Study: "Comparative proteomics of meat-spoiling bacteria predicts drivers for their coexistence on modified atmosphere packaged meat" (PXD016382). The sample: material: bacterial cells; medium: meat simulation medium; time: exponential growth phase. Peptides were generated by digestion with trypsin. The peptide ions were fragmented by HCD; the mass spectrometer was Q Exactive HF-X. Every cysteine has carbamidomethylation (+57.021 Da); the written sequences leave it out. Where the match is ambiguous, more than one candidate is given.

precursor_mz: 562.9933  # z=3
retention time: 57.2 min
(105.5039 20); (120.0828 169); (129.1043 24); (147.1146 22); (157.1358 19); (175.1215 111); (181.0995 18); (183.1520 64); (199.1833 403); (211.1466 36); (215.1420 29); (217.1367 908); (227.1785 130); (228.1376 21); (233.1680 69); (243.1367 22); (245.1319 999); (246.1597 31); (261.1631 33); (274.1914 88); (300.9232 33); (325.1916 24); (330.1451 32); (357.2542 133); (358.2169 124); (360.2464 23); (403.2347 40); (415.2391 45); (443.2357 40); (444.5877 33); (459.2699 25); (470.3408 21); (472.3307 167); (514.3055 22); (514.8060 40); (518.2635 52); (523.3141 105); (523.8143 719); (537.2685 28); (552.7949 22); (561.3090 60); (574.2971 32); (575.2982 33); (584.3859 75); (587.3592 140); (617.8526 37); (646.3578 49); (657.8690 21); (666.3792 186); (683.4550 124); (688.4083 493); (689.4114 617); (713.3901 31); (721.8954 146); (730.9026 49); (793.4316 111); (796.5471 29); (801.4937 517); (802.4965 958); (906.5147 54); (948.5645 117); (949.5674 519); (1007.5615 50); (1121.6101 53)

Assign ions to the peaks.
175.1215,y1
274.1914,y2
403.2347,y3
518.2635,y4
646.3578,y5
793.4316,y6
906.5147,y7
1007.5615,y8
1121.6101,y9
561.3090,y9^2
617.8526,y10^2
666.3792,y11^2
444.5877,y11^3
730.9026,y12^2
227.1785,b2
552.7949,y9-17^2
657.8690,y11-17^2
721.8954,y12-18^2
199.1833,a2
120.0828,imm F

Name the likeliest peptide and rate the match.
LIEPLNTLFKDEVR (confident)